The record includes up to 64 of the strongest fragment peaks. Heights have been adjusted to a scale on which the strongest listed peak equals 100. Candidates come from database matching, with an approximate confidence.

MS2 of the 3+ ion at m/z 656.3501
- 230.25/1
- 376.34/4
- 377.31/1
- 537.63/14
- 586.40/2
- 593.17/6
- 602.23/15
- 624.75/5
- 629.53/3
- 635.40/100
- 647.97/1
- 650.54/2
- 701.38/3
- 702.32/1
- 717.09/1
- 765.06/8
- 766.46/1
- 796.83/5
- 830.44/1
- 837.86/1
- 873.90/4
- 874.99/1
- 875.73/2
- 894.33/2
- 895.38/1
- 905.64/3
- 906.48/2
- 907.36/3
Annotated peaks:
| m/z | ion |
|---|---|
| 376.34 | y1+ +K[+229.1629] |
| 537.63 | y5++ |
| 602.23 | y6++ or y3-NH3+ |
| 377.31 | y1+ 13C |
Possible identities:
* [+229.1629]-AM[+15.9949]SDDEPK[+229.1629]QDK[+229.1629] | high, 98%
Monoisotopic mass: 1966.0286 Da
Bonds covered: 2 of 10
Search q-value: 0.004
From protein: Sec-independent protein translocase protein TatA (tatA, P69430)
Organism: Escherichia coli
Neutral mass: 1966.028 Da

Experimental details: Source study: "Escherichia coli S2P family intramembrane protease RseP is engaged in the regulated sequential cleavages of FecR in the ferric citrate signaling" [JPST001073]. This one is from Escherichia coli. Recorded for this sample: strain: K-12 ΔrseA ΔrseP (KK377); material: cells; extract: membrane fraction; medium: L broth with 0.4% glucose, 1 mM IPTG, 1 mM cAMP; time: mid-log phase; method: TMT 6-plex, SPS-MS3, Orbitrap Fusion Lumos, CID ion trap MS2; tmt channels: RseP wild type and RseP(E23Q) mutant, 3 replicates each. Proteolysis was carried out with trypsin. Fragment tolerance: 0.5 m/z.